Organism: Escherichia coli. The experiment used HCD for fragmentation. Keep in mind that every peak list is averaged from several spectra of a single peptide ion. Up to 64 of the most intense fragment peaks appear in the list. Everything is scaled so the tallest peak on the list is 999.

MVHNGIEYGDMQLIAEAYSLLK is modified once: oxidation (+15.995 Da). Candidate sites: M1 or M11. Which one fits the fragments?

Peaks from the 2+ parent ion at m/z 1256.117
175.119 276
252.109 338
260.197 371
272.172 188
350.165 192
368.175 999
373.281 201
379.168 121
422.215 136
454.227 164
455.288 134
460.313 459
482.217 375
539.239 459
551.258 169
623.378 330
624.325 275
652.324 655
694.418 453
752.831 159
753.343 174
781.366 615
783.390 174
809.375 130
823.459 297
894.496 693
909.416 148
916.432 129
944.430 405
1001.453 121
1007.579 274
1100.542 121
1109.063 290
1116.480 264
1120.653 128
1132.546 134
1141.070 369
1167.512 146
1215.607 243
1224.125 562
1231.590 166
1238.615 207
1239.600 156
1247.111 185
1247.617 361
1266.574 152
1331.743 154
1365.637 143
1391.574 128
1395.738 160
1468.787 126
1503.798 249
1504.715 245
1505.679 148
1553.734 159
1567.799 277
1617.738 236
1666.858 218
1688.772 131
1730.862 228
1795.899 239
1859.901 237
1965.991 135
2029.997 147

MVHNGIEYGDM[+15.9949]QLIAEAYSLLK, with M11 as the site. Placement on M11 fits b3 at 368.175, b6 at 652.324 and b7 at 781.366; placement on M1 does not.

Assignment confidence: 0.99
Fragment annotation: [(252.109, "internal-HN"), (260.197, "y2"), (350.165, "b3-H2O"), (368.175, "b3"), (373.281, "y3"), (422.215, "internal-HNGI"), (454.227, "a4"), (460.313, "y4"), (482.217, "b4"), (539.239, "b5"), (623.378, "y5"), (624.325, "a6"), (652.324, "b6"), (694.418, "y6"), (752.831, "b13 2+"), (753.343, "b13 2+ M+1"), (781.366, "b7"), (809.375, "b14 2+"), (823.459, "y7"), (894.496, "y8"), (909.416, "b16 2+"), (916.432, "a8"), (944.430, "b8"), (1001.453, "b9"), (1007.579, "y9"), (1109.063, "y20-CH4SO 2+"), (1116.480, "b10"), (1120.653, "y10"), (1132.546, "y20-NH3 2+"), (1141.070, "y20 2+"), (1224.125, "precursor-CH4SO 2+"), (1247.111, "precursor-H2O 2+"), (1247.617, "precursor-NH3 2+"), (1331.743, "y12-CH4SO"), (1391.574, "b12"), (1395.738, "y12"), (1503.798, "y14-CH4SO"), (1553.734, "b14-CH4SO"), (1567.799, "y14"), (1617.738, "b14"), (1666.858, "y15-CH4SO"), (1688.772, "b15"), (1730.862, "y15"), (1795.899, "y16-CH4SO"), (1859.901, "y16"), (2029.997, "y18")]